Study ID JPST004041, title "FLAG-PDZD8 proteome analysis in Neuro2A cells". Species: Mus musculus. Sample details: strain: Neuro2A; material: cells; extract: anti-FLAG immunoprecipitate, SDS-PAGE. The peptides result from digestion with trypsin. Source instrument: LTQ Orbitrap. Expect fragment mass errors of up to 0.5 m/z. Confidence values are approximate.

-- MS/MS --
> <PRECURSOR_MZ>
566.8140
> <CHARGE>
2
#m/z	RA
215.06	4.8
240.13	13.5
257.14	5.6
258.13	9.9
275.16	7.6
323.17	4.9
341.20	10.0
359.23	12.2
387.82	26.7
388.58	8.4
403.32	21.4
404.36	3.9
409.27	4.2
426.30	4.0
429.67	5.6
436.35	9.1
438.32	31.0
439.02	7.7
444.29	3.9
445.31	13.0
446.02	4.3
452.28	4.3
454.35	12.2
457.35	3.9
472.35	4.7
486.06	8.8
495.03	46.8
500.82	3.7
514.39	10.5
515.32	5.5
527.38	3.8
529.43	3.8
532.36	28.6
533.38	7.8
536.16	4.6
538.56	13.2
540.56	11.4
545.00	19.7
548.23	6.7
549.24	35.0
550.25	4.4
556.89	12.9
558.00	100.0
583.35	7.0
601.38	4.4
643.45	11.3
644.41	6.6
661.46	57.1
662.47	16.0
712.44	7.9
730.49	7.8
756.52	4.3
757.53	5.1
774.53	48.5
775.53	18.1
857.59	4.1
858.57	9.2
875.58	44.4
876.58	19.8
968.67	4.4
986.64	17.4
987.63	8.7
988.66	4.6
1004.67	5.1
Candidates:
1) GSLTLEEKQK (0.99)
Chemical formula: C48H85N13O18; Monoisotopic mass: 1131.6136 Da; Mass error: -0.1 ppm; Intensity explained: 76%; Cleavages seen: 9 of 9; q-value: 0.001; Species: Mus musculus; Order not fixed by the main ion series: none
Annotation: [(240.13, "b3-18"), (258.13, "b3"), (275.16, "y2"), (341.20, "b4-18"), (359.23, "b4"), (387.82, "y6^2+"), (403.32, "y3"), (404.36, "y3 13C"), (438.32, "y7^2+"), (454.35, "b5-18"), (472.35, "b5"), (486.06, "y8-18^2+"), (495.03, "y8^2+"), (514.39, "y4-18"), (532.36, "y4"), (533.38, "y4 13C"), (538.56, "y9^2+"), (558.00, "p-18^2+"), (583.35, "b6-18"), (601.38, "b6"), (643.45, "y5-18"), (661.46, "y5"), (662.47, "y5 13C"), (712.44, "b7-18"), (730.49, "b7"), (756.52, "y6-18"), (757.53, "y6-17"), (774.53, "y6"), (775.53, "y6 13C"), (857.59, "y7-18"), (858.57, "b8"), (875.58, "y7"), (876.58, "y7 13C"), (968.67, "b9-18"), (986.64, "b9"), (987.63, "b9 13C")]